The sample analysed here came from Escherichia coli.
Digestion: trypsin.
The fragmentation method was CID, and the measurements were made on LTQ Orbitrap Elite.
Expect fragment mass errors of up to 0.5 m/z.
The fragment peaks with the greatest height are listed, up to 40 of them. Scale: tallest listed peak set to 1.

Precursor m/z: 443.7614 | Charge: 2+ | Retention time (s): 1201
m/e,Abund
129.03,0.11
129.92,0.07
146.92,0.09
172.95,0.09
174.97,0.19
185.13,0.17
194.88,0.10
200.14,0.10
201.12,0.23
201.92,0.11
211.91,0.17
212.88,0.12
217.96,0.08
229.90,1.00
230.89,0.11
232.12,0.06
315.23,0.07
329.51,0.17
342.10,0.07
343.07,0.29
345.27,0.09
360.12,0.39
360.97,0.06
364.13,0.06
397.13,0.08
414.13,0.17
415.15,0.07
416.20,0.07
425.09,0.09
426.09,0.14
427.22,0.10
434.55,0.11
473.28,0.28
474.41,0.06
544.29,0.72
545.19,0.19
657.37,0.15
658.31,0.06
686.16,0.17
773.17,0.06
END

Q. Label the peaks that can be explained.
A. y1-H2O = 129.03; y1 = 146.92; b2-H2O = 211.91; b2 = 229.90; a3 = 315.23; y3-H2O = 342.10; b3 = 343.07; y3 = 360.12; y3+i = 360.97; b4-NH3 = 397.13; b4 = 414.13; b4+i = 415.15; parent-H2O^2 = 434.55; y4 = 473.28; y4+i = 474.41; y5 = 544.29; y5+i = 545.19; y6 = 657.37; y6+i = 658.31

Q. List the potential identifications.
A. DNIALGRK (confident, 99%)

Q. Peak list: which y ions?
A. y1, y3, y4, y5 and y6.

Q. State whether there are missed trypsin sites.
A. n = 1; after R7.